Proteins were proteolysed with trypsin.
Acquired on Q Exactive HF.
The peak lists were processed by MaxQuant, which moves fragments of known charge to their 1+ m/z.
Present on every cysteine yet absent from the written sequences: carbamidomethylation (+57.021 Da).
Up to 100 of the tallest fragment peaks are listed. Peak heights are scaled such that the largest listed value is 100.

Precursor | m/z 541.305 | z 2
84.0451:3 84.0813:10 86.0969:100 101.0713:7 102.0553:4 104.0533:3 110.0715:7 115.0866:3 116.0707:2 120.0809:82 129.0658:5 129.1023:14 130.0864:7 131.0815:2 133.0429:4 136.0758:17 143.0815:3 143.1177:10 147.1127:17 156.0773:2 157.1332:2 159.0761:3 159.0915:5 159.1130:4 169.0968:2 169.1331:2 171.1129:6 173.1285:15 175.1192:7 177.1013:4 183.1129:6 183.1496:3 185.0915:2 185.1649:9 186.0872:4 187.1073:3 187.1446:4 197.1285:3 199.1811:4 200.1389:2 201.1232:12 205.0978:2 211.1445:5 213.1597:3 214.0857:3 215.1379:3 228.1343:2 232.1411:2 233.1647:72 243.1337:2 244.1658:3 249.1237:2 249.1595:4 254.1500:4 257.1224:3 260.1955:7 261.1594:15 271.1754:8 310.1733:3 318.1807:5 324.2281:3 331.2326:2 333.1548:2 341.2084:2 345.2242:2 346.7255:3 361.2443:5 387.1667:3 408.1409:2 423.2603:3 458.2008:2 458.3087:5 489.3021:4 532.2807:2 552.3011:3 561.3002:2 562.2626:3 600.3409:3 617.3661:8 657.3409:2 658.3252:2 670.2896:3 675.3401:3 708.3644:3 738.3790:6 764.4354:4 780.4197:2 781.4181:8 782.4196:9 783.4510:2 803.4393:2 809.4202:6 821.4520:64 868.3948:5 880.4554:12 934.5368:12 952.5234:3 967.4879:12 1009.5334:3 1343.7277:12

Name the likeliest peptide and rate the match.
1. FLGFQQTLK | 99%

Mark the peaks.
86.0969 -> Imm-L/I | 120.0809 -> Imm-F | 233.1647 -> a2 | 821.4520 -> y7 | 147.1127 -> y1 | 261.1594 -> b2 | 129.1023 -> y1-18 | 934.5368 -> y8 | 84.0813 -> Imm-K-17 | 143.1177 -> internal LG-28 | 617.3661 -> y5 | 101.0713 -> Imm-Q | 130.0864 -> y1-17 | 260.1955 -> y2 | 171.1129 -> internal LG | 361.2443 -> y3 | 318.1807 -> b3 | 764.4354 -> y6 | 187.1446 -> internal TL-28 | 177.1013 -> internal GF-28 | 489.3021 -> y4 | 257.1224 -> internal QQ | 215.1379 -> internal TL | 600.3409 -> y5-17 | 84.0451 -> Imm-Q-17 | 197.1285 -> internal TL-18 | 333.1548 -> internal GFQ | 803.4393 -> y7-18 | 205.0978 -> internal GF